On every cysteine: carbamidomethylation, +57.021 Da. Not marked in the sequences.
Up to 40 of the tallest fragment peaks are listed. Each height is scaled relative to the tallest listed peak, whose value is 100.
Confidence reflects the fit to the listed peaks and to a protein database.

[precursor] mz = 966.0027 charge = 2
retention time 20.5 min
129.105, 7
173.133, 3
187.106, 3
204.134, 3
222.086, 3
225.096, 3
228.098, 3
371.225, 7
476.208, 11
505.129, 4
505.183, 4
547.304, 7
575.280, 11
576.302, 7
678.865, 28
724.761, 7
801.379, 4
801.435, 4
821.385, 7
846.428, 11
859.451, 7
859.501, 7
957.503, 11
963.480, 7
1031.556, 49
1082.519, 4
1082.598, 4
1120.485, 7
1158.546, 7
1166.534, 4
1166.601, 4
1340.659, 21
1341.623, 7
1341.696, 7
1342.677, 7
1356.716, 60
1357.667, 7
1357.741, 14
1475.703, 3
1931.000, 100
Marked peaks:
y7: 846.428
y9: 1031.556
y12: 1356.716
y12(2+): 678.865
b4: 476.208
b5: 575.280
a2: 187.106
p: 1931.000
Suggested sequence: VDFNVPLDGKTITNNQR
Confidence in the match: fairly confident, 90%
PTMs: none
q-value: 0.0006
Precursor neutral mass: 1929.991 Da
Order not fixed by the main ion series: V1-N4, P6-D8, G9-K10, T11-R17

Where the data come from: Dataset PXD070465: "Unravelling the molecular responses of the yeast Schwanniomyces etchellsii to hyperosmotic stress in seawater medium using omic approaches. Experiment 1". Recorded for this sample: organism: Schwanniomyces etchellsii; strain: CECT 11406; material: yeast cells. Protein cleavage by trypsin. The measurements were made on TripleTOF 6600+.